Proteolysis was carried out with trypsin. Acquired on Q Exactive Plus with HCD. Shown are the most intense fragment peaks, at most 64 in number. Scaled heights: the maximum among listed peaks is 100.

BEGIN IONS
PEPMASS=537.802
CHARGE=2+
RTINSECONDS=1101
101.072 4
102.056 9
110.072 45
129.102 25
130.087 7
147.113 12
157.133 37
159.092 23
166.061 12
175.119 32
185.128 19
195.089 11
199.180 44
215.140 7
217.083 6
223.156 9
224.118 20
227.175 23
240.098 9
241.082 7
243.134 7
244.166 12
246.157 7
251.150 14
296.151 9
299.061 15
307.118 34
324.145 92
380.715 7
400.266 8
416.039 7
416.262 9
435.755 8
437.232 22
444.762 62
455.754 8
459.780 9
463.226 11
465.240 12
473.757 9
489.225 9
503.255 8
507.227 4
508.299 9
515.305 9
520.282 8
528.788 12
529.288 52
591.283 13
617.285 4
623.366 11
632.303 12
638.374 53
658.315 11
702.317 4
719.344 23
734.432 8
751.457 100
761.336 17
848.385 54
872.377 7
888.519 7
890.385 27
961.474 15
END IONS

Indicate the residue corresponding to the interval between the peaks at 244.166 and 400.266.
They sit 156.100 apart, and that matches arginine (R) (residue mass 156.101).

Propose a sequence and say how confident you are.
- WHLTHRPK [99%]

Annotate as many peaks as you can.
147.113 y1 +K, 244.166 y2 +P, 400.266 y3 +R, 638.374 y5 +TH, 751.457 y6 +L, 888.519 y7 +H, 444.762 y7^2, 324.145 b2 +WH, 437.232 b3 +L, 129.102 y1-H2O, 130.087 y1-NH3, 734.432 y6-NH3, 435.755 y7-H2O^2, 296.151 a2, 529.288 p-NH3^2, 215.140 int(LT), 223.156 int(HL-CO), 251.150 int(HL), 508.299 int(LTHR), 110.072 immonium H, 159.092 immonium W

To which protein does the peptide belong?
Thrombospondin-2 (THBS2, P35442), residues 1112 to 1119.

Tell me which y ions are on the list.
y1, y2, y3, y5, y6 and y7.